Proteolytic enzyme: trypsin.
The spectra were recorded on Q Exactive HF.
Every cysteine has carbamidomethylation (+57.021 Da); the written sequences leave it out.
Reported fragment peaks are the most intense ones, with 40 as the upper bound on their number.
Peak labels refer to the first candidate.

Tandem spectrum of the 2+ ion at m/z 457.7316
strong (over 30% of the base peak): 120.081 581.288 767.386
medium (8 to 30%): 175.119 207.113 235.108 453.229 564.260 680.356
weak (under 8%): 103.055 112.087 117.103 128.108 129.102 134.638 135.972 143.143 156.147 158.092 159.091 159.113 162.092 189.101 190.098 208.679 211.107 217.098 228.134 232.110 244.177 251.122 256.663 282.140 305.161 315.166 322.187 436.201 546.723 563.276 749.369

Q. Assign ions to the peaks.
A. imm R-NH3 (112.087); imm F (120.081); y1-NH3+ (158.092); y1+ (175.119); a2+ (207.113); b2-H2O+ (217.098); internal VQ (228.134); b2+ (235.108); y2-NH3+ (305.161); internal SVQ (315.166); y2+ (322.187); y3-NH3+ (436.201); y3+ (453.229); y4-H2O+ (563.276); y4-NH3+ (564.260); y4+ (581.288); y5+ (680.356); y6-H2O+ (749.369); y6+ (767.386)

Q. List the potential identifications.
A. FSVQMFR, 99%

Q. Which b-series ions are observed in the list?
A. b2.

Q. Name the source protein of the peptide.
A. Uromodulin (UMOD, P07911), residues 548 to 554.